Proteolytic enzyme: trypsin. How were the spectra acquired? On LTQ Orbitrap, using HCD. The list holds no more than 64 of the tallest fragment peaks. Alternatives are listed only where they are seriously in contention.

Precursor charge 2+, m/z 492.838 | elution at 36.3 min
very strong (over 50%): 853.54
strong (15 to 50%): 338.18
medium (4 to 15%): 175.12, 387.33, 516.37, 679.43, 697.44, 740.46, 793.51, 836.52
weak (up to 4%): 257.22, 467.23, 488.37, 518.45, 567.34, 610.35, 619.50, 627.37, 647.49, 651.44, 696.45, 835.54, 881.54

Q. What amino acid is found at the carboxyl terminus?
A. R, that is, arginine.

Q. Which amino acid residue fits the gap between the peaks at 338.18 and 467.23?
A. The gap amounts to 129.05; the matching residue is glutamate (E) at residue mass 129.04.

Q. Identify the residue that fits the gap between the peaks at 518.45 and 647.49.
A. That is a gap of 129.04, so it matches glutamate (E) (residue mass 129.04).

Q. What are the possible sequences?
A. (me2+4)-VLLK(me2+4)EYR
Confidence: 85%
Competing matches: (me2+4)-VLIK(me2+4)EYR, 5%
Leucine and isoleucine cannot be told apart here.

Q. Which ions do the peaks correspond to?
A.
175.12: y1+
338.18: y2+
467.23: y3+
627.37: y4+
740.46: y5+
853.54: y6+
518.45: b4+
647.49: b5+
610.35: y4-NH3+
835.54: y6-H2O+
836.52: y6-NH3+
619.50: a5+
387.33: internal LLK(me2+4)
516.37: internal LLK(me2+4)E

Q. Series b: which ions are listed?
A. b4 and b5.

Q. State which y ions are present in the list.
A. y1, y2, y3, y4, y5 and y6.

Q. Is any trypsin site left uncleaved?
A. Count: 0.

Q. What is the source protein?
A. Phosphatidylinositol transfer protein alpha isoform (Pitpna, P53810), residues 2 to 8; number of other genes with the same peptide: 1.